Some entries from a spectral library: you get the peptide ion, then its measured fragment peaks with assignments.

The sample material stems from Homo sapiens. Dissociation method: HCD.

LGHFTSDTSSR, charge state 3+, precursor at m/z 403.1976
349.185:100 <y_3>
450.234:75 <y_4>
262.153:40 <y_2>
565.262:32 <y_5>
195.089:31 <int(GH)>
308.172:28 <b_3>
175.120:24 <y_1>
110.073:18 <imm(H)>
342.159:16 <int(GHF)>
530.237:14
652.296:14 <y_6>
120.082:14 <imm(F)>
758.353:13 <b_7>
625.315:12 <b_6-H2O>
225.621:12 <y_4^2+>
264.652:12
634.286:11 <y_6-H2O>
547.249:10 <y_5-H2O>
900.414:6 <y_8>
455.244:6 <b_4>
645.265:6
391.194:6
538.280:6 <b_5-H2O>
274.130:5 <y_5-H2O^2+>
299.065:5
735.334:5 <y_7-H2O>
285.136:5 <int(HF)>
371.171:5
425.201:5
167.094:5 <int(GH-CO)>
443.209:5 <int(GHFT)>
556.297:4 <b_5>
707.934:4
432.221:4 <y_4-H2O>
189.089:4 <int(TS)>
512.228:4
142.124:4
158.094:4 <y_1-NH3>
588.242:4
245.126:4 <y_2-NH3>
397.864:4
760.361:4
340.495:4
883.416:4
178.063:4
290.652:4
217.085:3 <int(DT)>
313.163:3 <b_6-H2O^2+>
239.096:3
649.385:3
362.169:3
375.727:3
295.107:3
239.164:3
332.163:3 <y_3-NH3>
379.680:3 <b_7^2+>
397.200:3
203.068:3 <int(SD)>
364.197:3
375.162:3
277.150:3
495.213:3
286.108:3
389.048:3
Est. probability: 0.99

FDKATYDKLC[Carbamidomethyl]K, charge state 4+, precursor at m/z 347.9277
120.081:100 <imm(F)>
129.102:45 <y_1-H2O>
136.076:28 <imm(Y)>
331.198:13
226.119:11
244.165:10
147.113:10 <y_1>
580.322:10
307.143:10 <y_2>
318.190:9
103.055:9
414.544:9 <y_10^3+>
420.227:9 <y_3>
206.655:8
499.753:8 <y_8^2+>
487.286:7
612.343:7
417.260:7
413.708:7 <y_6^2+>
499.326:6
412.303:6
467.248:6
663.346:6 <y_5>
299.218:6
249.159:6
440.297:6
130.087:6 <y_1-NH3>
464.231:5 <y_7^2+>
602.311:5
365.259:5
408.539:5
155.127:5
333.207:5
137.117:5
237.123:4
826.406:4 <y_6>
244.129:4 <int(DK)>
171.149:4
145.097:4 <int(AT-CO)>
548.323:4 <y_4>
490.746:4 <y_8-H2O^2+>
370.529:3
327.213:3
416.213:3 <int(DKAT)>
209.092:3
531.296:3 <y_4-NH3>
409.205:3
157.097:3
235.143:2
317.690:2
344.240:2
137.104:2
143.117:2
253.166:2
173.091:2 <int(AT)>
555.318:2
184.108:2
200.139:2 <int(KA)>
145.061:2
297.155:1
210.123:1
266.150:1 <y_4-NH3^2+>
129.112:1
301.660:1
Est. probability: 0.99